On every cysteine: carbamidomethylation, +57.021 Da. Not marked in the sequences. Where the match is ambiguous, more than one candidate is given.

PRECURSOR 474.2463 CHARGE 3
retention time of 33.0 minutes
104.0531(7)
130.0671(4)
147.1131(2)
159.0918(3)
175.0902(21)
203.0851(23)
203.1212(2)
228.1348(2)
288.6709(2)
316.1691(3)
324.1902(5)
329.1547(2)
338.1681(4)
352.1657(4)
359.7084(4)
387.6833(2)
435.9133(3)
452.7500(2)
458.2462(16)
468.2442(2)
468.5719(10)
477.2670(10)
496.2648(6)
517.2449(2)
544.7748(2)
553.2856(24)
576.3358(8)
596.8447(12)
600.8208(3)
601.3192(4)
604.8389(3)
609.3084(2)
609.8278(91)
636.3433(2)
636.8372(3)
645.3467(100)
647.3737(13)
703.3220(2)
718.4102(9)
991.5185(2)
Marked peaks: y1 = 147.1131; y4 = 477.2670; y5 = 576.3358; y5²⁺ = 288.6709; y6 = 647.3737; y6²⁺ = 324.1902; y7 = 718.4102; y7²⁺ = 359.7084; y8²⁺ = 452.7500; y9 = 991.5185; y9²⁺ = 496.2648; y10²⁺ = 553.2856; y11²⁺ = 609.8278; y12²⁺ = 645.3467; b2 = 203.0851; b3 = 316.1691; b5 = 517.2449; b6 = 703.3220; y10-NH3²⁺ = 544.7748; y11-H2O²⁺ = 600.8208; y11-NH3²⁺ = 601.3192; y12-H2O²⁺ = 636.3433; y12-NH3²⁺ = 636.8372; a2 = 175.0902; precursor-H2O³⁺ = 468.2442; precursor-NH3³⁺ = 468.5719; int LN = 228.1348; imm. M = 104.0531; imm. W = 159.0918
Peptide: MALNSWAAVSKDK
Est. probability: 0.99
Could also be: none in contention
Mods: none; Elemental formula: C62H101N17O19S; Monoisotopic mass: 1419.7180 Da; Precursor error: -0.7 ppm; Bond coverage: 10 of 12; Observed mass: 1419.717 Da; Order not shown by the fragments: S10-D12

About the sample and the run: The sample: run type: standard. The spectra were recorded with HCD fragmentation. Origin: chemical peptide synthesis.